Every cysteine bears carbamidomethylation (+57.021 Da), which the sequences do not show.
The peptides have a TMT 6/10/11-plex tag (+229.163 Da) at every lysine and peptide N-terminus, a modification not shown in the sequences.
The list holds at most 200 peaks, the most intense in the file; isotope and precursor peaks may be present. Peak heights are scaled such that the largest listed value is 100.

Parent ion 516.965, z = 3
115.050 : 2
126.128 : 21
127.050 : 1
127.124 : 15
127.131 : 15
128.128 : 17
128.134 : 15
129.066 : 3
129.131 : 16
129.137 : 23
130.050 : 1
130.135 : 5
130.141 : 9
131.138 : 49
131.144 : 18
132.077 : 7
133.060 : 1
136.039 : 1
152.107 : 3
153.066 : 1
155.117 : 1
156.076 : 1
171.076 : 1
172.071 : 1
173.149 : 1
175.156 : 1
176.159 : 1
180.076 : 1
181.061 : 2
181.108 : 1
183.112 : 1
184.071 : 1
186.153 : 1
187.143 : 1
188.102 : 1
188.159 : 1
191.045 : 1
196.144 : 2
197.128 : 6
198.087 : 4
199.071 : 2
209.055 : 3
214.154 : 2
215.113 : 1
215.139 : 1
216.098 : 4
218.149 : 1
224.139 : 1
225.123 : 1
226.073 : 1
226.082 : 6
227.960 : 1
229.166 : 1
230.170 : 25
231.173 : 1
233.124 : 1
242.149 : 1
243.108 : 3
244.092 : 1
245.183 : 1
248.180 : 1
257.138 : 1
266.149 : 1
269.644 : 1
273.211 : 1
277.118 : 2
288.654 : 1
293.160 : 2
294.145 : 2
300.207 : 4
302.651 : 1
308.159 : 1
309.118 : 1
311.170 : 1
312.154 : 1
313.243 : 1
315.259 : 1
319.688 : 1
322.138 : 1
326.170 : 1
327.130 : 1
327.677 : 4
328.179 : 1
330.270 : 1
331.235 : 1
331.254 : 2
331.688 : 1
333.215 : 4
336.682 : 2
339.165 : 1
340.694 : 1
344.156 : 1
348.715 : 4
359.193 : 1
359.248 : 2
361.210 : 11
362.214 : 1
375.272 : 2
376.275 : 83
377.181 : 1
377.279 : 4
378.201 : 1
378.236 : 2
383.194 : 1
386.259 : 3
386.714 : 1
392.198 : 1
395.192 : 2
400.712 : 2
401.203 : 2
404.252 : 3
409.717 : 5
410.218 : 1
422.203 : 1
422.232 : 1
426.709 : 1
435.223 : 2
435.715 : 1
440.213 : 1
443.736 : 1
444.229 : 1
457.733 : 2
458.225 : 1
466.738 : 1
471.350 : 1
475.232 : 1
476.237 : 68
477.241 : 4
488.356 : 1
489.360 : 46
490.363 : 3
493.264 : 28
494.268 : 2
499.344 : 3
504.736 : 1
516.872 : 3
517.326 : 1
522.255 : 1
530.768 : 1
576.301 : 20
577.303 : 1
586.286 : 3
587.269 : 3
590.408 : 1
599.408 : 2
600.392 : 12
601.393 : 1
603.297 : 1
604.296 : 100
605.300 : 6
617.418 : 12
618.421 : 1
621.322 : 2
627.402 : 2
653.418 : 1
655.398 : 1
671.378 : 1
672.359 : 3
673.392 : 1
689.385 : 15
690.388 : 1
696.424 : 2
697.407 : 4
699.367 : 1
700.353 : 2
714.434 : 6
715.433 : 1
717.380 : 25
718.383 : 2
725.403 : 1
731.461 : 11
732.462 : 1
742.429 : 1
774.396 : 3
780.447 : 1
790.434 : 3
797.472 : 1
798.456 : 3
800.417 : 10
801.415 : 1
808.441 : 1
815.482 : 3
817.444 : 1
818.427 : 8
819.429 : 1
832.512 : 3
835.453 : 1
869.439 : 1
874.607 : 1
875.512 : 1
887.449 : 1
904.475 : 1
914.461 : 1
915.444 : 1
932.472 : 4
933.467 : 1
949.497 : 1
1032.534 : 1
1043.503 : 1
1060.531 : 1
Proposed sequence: MDQLTNQLK
Conf.: high
Mods: only the fixed ones
Chemical formula: C61[13C]8H119N15[15N]2O20S
Monoisotopic mass: 1547.8747 Da
Share of listed intensity explained: 79%
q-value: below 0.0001
Explained peaks: 126.128 [reporter]; 127.124 [reporter]; 127.131 [reporter]; 128.128 [reporter]; 128.134 [reporter]; 129.131 [reporter]; 129.137 [reporter]; 130.135 [reporter]; 130.141 [reporter]; 131.138 [reporter]; 131.144 [reporter]; 187.143 [internal LT-CO]; 188.102 [internal TN-CO]; 197.128 [internal LT-H2O]; 198.087 [internal TN-H2O]; 214.154 [internal QL-CO]; 215.113 [internal NQ-CO]; 215.139 [internal LT]; 216.098 [internal TN]; 230.170 [whole tag]; 231.173 [whole tag isotope]; 242.149 [internal QL]; 243.108 [internal NQ]; 244.092 [internal DQ]; 245.183 [y2++]; 333.215 [a1]; 344.156 [internal TNQ]; 359.248 [y1-NH3]; 361.210 [b1]; 362.214 [b1 isotope]; 376.275 [y1]; 377.279 [y1 isotope]; 458.225 [b2-H2O]; 471.350 [y2-H2O]; 476.237 [b2]; 477.241 [b2 isotope]; 489.360 [y2]; 490.363 [y2 isotope]; 576.301 [a3]; 577.303 [a3 isotope]; 586.286 [b3-H2O]; 587.269 [b3-NH3]; 599.408 [y3-H2O]; 600.392 [y3-NH3]; 601.393 [y3-NH3 isotope]; 604.296 [b3]; 605.300 [b3 isotope]; 617.418 [y3]; 618.421 [y3 isotope]; 689.385 [a4]; 690.388 [a4 isotope]; 699.367 [b4-H2O]; 700.353 [b4-NH3]; 714.434 [y4-NH3]; 715.433 [y4-NH3 isotope]; 717.380 [b4]; 718.383 [b4 isotope]; 731.461 [y4]; 732.462 [y4 isotope]; 790.434 [a5]; 800.417 [b5-H2O]; 801.415 [b5-H2O isotope]; 815.482 [y5-NH3]; 818.427 [b5]; 819.429 [b5 isotope]; 832.512 [y5]; 904.475 [a6]; 914.461 [b6-H2O]; 915.444 [b6-NH3]; 932.472 [b6]; 933.467 [b6 isotope]; 1032.534 [a7]; 1043.503 [b7-NH3]; 1060.531 [b7]

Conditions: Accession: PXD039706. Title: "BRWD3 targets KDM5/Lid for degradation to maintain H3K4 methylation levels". The sample was taken from Drosophila melanogaster. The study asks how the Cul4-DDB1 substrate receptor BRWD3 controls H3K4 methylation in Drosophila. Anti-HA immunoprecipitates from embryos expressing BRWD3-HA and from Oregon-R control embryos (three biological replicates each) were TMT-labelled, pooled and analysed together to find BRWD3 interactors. The sample: material: embryos; time: 18-24 h after egg laying; extract: anti-HA immunoprecipitation; mixed conditions: BRWD3-HA IP and Oregon-R control IP, 3 replicates each. Digestion: trypsin. Fragmentation was carried out by HCD, with Orbitrap Fusion as the instrument.